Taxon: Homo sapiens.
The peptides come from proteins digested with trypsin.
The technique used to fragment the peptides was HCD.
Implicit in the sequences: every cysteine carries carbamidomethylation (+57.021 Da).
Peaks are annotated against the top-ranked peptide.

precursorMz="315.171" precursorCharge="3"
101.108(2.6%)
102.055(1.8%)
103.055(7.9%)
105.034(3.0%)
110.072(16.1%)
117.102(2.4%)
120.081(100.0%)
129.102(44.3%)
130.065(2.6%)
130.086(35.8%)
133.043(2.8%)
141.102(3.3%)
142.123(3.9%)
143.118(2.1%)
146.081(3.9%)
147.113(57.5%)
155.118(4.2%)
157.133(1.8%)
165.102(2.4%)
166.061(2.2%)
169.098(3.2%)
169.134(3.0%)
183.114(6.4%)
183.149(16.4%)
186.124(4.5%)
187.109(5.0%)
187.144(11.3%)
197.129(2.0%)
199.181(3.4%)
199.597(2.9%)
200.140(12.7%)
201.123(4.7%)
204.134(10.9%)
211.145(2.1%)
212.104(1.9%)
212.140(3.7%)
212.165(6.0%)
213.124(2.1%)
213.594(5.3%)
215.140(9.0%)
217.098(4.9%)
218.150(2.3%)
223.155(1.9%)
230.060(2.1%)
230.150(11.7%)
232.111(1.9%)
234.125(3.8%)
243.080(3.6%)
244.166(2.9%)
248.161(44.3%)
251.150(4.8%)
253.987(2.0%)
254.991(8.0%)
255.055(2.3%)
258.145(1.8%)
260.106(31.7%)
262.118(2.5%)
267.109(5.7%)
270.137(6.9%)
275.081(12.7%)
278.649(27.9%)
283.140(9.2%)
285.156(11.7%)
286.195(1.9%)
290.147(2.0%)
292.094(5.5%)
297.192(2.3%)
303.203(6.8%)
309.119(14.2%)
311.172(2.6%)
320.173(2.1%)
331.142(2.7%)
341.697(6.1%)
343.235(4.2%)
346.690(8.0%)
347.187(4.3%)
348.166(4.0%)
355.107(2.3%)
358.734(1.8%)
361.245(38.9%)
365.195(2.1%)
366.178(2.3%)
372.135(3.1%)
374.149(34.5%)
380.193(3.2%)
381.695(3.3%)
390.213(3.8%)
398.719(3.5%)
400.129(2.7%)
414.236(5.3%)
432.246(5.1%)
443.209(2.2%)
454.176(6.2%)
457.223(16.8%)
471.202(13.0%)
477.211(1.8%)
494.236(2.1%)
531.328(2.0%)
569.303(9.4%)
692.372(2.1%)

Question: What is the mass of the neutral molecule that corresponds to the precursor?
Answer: A neutral mass of 942.491 Da follows from (m/z − 1.00728) × 3.

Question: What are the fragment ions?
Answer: y1 +K = 147.113, y2 +G = 204.134, y3 +V = 303.203, y4 +E = 432.246, y5 +H = 569.303, y5++ = 285.156, y6++ +L = 341.697, y7++ +N = 398.719, b2 +FN = 262.118, y1-H2O = 129.102, y1-NH3 = 130.086, y2-H2O = 186.124, y2-NH3 = 187.109, y4-H2O = 414.236, a2 = 234.125, int. HEV-H2O = 348.166, int. NLH = 365.195, int. HEV = 366.178, int. LHE = 380.193, int. NLHE = 494.236, imm(K) = 101.108, imm(E) = 102.055, imm(H) = 110.072, imm(F) = 120.081

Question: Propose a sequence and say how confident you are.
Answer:
1. FNLHEVGK (confidence 99%)

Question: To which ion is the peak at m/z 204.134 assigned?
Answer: m/z: 204.134 | Ion: y2 | Description: the last 2 residues (GK), charge 1+

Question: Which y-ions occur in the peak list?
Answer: y1, y2, y3, y4, y5, y6 and y7.

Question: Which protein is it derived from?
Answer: Glyoxalase domain-containing protein 5 (GLOD5, A6NK44), residues 80 to 87.

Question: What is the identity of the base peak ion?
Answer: The peak at m/z 120.081 comes from imm(F), that is, the immonium ion of phenylalanine.